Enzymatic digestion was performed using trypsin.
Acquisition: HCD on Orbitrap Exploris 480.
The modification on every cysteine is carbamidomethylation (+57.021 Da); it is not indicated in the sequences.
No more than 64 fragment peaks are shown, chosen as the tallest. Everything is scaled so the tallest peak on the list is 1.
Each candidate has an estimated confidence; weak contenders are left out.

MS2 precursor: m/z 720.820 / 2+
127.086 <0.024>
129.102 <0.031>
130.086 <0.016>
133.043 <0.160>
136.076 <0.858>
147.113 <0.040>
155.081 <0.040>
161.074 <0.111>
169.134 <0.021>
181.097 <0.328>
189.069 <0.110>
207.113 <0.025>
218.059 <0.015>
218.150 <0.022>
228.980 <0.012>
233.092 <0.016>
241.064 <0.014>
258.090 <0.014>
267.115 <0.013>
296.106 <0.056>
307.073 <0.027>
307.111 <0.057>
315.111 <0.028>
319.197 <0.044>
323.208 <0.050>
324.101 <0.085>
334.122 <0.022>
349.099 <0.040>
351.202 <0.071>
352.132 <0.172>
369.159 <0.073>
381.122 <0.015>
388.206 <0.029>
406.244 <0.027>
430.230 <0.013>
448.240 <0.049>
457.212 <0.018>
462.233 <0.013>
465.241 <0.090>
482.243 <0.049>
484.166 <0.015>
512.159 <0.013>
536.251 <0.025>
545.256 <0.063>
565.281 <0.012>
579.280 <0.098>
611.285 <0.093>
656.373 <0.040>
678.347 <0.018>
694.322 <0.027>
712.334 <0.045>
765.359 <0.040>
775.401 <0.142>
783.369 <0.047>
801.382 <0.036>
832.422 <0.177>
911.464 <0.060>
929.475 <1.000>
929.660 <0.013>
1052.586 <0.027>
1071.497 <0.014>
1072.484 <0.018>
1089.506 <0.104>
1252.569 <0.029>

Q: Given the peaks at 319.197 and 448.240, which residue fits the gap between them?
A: The distance between the peaks is 129.043, which fits the residue mass of glutamate (E), 129.043.

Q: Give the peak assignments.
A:
y1 +K	147.113
y2 +A	218.150
y3 +T	319.197
y4 +E	448.240
y5 +M	579.280
y6 +V	678.347
y7 +P	775.401
y7++	388.206
y8 +G	832.422
y9 +P	929.475
y9++	465.241
y10 +C	1089.506
y10++	545.256
y11 +Y	1252.569
b2 +GM	189.069
b3 +Y	352.132
b4 +C	512.159
y1-H2O	129.102
y1-NH3	130.086
y4-H2O	430.230
y9-H2O	911.464
y10-H2O	1071.497
y10-NH3	1072.484
y10-H2O++	536.251
b3-H2O	334.122
a2	161.074
a4	484.166
internal PG-CO	127.086
internal PG	155.081
internal CP	258.090
internal YC-CO	296.106
internal CPG	315.111
internal YC	324.101
internal PGPV	351.202
internal PVME	457.212
internal PGPVM	482.243
internal PGPVME	611.285
immonium C(cam)	133.043
immonium Y	136.076

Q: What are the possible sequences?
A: {"GMYCPGPVMETAK": "99%"}